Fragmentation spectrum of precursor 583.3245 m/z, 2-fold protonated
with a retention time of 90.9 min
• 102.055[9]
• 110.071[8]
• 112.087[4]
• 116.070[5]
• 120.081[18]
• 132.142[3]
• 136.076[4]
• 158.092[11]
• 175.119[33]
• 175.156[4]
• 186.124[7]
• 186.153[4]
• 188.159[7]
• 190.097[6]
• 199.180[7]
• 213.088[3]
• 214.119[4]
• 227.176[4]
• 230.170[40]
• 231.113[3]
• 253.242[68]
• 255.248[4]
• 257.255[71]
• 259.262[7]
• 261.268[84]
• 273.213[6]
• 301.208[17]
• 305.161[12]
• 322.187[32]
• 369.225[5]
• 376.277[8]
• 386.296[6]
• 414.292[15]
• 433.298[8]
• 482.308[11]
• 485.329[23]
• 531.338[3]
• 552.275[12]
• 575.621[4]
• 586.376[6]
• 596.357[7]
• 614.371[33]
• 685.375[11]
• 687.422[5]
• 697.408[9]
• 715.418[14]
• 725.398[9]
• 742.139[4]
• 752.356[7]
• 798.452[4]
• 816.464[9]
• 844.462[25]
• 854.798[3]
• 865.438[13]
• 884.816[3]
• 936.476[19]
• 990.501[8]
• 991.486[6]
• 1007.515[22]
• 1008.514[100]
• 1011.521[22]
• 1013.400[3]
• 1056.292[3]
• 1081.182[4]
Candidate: (+229.16)-ALAETEFR
Est. probability: 0.99
Chemical formula: C49[13C]4H85N12[15N]O16
Calculated monoisotopic mass: 1164.6342 Da
Share of listed intensity explained: 40%
Bond coverage: 7 of 7
Precursor neutral mass: 1164.634 Da
Residues whose order the peaks leave open: none
Peak assignments: 175.119: y1 | 322.187: y2 | 552.275: y4 | 752.356: y6 | 865.438: y7 | 301.208: b1 | 414.292: b2 | 485.329: b3 | 614.371: b4 | 715.418: b5 | 844.462: b6 | 158.092: y1-NH3 | 305.161: y2-NH3 | 596.357: b4-H2O | 697.408: b5-H2O | 273.213: a1 | 386.296: a2 | 586.376: a4 | 687.422: a5 | 816.464: a6 | 102.055: E immonium | 112.087: R-NH3 immonium | 120.081: F immonium | 230.170: whole tag

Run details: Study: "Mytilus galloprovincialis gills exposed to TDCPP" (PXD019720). This sample is of Mytilus galloprovincialis origin. Sample details: run type: fraction series; material: gills; mixed conditions: control, solvent control (acetone) and TDCPP 10 µg/L at 7 and 28 days; extract: high pH reversed-phase peptide fraction; fraction: fraction 3. Protein cleavage by trypsin. For these measurements the instrument was LTQ Orbitrap Elite.